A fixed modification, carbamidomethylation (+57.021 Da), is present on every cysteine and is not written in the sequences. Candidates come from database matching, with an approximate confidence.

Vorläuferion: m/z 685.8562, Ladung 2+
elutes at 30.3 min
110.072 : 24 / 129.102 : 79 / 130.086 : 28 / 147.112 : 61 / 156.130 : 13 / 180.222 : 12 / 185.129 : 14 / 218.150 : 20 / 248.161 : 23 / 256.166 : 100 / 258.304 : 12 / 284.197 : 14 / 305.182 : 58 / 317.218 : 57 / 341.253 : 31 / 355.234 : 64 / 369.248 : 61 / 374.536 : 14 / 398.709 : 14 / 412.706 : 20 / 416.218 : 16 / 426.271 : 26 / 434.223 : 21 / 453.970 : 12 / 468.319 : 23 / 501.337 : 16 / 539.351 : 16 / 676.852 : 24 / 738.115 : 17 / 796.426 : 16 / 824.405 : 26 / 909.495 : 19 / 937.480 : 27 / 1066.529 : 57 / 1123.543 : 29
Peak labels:
129.102 y1-H2O
147.112 y1
305.182 y3
1066.529 b8
1123.543 b9
130.086 y1-NH3
937.480 b7
824.405 b6
676.852 precursor-H2O^2+
248.161 y2
434.223 y4
412.706 b6^2+
909.495 a7
416.218 y4-H2O
Plausible peptides:
- LNRYNYIEGTK	very strong
Molecular formula: C61H95N17O19 | Calculated monoisotopic mass: 1369.6990 Da | Bonds covered: 5 of 10 | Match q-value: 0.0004 | Observed mass: 1369.698 Da | Order taken from the database: L1-Y6

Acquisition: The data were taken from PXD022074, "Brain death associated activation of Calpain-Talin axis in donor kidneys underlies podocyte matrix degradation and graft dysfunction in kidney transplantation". Species of origin: Homo sapiens. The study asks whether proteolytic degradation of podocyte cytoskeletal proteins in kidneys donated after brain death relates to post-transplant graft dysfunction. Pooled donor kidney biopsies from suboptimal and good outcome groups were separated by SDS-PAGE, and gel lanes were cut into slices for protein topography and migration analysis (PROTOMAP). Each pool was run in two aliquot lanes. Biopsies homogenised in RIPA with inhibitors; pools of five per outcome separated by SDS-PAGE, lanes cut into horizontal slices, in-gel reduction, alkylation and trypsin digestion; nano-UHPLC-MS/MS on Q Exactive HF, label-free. Recorded for this sample: run type: fraction series; material: kidney cortex biopsy, pooled; fraction: gel slice 16. Cleavage enzyme: trypsin. The spectra were recorded on Q Exactive HF.